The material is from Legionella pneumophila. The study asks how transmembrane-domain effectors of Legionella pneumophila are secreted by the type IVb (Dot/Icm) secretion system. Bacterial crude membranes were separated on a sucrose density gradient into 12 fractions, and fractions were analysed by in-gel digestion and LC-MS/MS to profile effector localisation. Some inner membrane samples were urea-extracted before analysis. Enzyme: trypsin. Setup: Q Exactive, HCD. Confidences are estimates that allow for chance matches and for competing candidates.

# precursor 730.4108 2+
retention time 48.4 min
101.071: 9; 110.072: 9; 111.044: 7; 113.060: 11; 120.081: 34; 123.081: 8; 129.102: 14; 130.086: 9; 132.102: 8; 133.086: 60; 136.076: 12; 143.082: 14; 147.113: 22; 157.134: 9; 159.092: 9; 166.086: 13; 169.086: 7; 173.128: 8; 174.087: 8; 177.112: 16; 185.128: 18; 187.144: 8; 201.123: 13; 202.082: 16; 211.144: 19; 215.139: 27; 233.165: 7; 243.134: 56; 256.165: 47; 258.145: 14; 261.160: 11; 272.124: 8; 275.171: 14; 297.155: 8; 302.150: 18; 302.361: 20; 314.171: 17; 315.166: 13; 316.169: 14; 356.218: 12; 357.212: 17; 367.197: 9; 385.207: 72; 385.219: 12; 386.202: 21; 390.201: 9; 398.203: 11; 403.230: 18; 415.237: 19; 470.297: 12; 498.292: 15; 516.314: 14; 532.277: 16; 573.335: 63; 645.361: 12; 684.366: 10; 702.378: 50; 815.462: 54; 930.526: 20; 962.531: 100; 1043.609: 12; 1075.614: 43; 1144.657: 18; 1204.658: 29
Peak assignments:
  147.113 y1 +K
  275.171 y2 +Q
  403.230 y3 +Q
  516.314 y4 +L
  573.335 y5 +G
  702.378 y6 +E
  815.462 y7 +L
  962.531 y8 +F
  1075.614 y9 +I
  1204.658 y10 +E
  143.082 b2 +AA
  256.165 b3 +I
  385.207 b4 +E
  498.292 b5 +I
  645.361 b6 +F
  129.102 y1-H2O
  130.086 y1-NH3
  258.145 y2-NH3
  385.219 y3-H2O
  386.202 y3-NH3
  684.366 y6-H2O
  367.197 b4-H2O
  357.212 a4
  470.297 a5
  157.134 int. AI-CO
  185.128 int. AI
  215.139 int. IE-CO
  233.165 int. IF-CO
  243.134 int. IE
  261.160 int. IF
  314.171 int. AIE
  356.218 int. IEI
  390.201 int. EIF
  101.071 Imm-Q
  120.081 Imm-F
ID: AAIEIFLEGLQQK
How sure: probable
Competing matches: AAIELFLEGLQQK - outside chance
Elemental formula: C67H110N16O20 | Calculated mass: 1458.8082 Da | Mass error: -0.8 ppm | Explained intensity: 69% | Neutral mass: 1458.807 Da | Residues whose order the peaks leave open: none